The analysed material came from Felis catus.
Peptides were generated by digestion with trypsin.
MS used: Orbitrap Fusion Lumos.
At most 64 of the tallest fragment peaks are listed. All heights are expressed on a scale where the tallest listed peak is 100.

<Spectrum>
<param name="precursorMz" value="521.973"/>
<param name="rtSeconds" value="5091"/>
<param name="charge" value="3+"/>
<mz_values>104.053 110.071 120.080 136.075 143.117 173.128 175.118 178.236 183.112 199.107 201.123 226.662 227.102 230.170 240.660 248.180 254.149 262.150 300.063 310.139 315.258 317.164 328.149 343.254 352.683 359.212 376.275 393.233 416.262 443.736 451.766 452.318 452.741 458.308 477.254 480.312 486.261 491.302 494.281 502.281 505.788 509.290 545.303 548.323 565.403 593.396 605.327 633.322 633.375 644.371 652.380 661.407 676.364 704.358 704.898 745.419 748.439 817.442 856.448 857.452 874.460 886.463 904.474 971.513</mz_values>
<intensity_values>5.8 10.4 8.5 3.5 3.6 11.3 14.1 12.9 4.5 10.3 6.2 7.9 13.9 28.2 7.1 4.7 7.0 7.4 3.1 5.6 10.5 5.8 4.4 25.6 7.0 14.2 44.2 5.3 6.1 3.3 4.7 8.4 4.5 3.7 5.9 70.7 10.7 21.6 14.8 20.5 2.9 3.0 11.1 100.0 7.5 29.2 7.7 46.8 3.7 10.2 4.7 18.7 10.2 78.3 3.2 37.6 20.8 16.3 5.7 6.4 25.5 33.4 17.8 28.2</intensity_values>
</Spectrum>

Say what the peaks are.
y1 at 175.118, y3 at 416.262, y4 at 545.303, y5 at 644.371, y6 at 745.419, y7 at 874.460, y8 at 971.513, y8²⁺ at 486.261, b1 at 343.254, b2 at 480.312, b2²⁺ at 240.660, b3 at 593.396, y7-H2O at 856.448, y8-H2O²⁺ at 477.254, b6-H2O²⁺ at 451.766, a1 at 315.258, a2 at 452.318, a3 at 565.403, int(PET-H2O) at 310.139, int(PET) at 328.149, immonium H at 110.071, intact tag at 230.170

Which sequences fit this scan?
(tmt)-IHLPETVEQLR (prob. 0.99)

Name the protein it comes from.
Calcium/calmodulin dependent serine protein kinase (CASK, A0ABI7VTE8), residues 286 to 296.